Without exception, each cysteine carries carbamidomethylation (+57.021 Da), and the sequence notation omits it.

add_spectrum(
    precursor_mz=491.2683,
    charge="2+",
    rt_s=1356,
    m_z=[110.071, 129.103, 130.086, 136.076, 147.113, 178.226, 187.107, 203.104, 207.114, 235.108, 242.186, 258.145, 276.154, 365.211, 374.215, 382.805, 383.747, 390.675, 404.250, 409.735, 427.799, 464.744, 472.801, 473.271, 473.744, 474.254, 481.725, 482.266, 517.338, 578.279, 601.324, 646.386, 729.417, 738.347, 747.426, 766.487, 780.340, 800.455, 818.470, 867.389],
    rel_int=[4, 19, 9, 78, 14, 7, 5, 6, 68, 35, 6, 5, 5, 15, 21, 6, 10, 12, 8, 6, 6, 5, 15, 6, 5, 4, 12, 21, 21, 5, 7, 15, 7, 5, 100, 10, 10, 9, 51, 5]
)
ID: YATELKEK [very high, 99%]
PTMs: none | Molecular formula: C44H72N10O15 | Calculated mass: 980.5179 Da | Precursor mass error: +4.3 ppm | Matched intensity: 79% | Neutral mass: 980.522 Da
Peak identities:
147.113: y1
276.154: y2
404.250: y3
517.338: y4
646.386: y5
747.426: y6
374.215: y6(2+)
818.470: y7
409.735: y7(2+)
235.108: b2
578.279: b5
129.103: y1-H2O
130.086: y1-NH3
258.145: y2-H2O
729.417: y6-H2O
365.211: y6-H2O(2+)
800.455: y7-H2O
207.114: a2
482.266: precursor-H2O(2+)
242.186: internal-LK
136.076: imm. Y

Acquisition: Protease used: trypsin. Acquisition details: instrument Orbitrap Fusion Lumos, fragmentation HCD.